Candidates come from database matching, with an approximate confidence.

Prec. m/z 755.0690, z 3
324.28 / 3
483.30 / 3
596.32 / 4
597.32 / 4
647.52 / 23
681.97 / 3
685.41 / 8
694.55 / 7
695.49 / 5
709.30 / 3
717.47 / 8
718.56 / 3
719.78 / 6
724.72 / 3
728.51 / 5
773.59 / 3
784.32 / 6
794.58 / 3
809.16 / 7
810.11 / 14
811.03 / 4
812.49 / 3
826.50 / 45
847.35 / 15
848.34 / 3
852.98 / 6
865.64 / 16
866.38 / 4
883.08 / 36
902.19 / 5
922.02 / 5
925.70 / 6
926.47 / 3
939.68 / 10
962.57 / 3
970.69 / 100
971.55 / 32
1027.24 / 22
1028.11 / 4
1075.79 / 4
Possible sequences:
#1 LPLPILAEEEEAQANSSRPAK 0.90
Modified residues: none
Precursor mass error: -0.2 ppm
Share of listed intensity explained: 51%
Bond coverage: 9 of 20
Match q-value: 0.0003
From protein: Uncharacterized protein (C3747_11g372, A0A2V2XK27)
Taxon: Trypanosoma cruzi
Measured neutral mass: 2262.185 Da
Annotated peaks:
ion	m/z
y14++	773.59
y15++	809.16
y16++	865.64
y17++	922.02
y18++	970.69
y19++	1027.24
y19+++	685.41
y20++	1075.79
b3+	324.28
b6+	647.52
b8+	847.35
b15++	810.11
y8-H2O+	812.49
b8+ isotope	848.34

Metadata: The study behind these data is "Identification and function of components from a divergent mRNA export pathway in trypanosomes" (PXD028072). Organism: Trypanosoma cruzi Dm28c. The peptides result from digestion with trypsin. For these measurements the instrument was LTQ Orbitrap XL ETD. Low-resolution MS/MS; allow 0.5 m/z on fragment masses.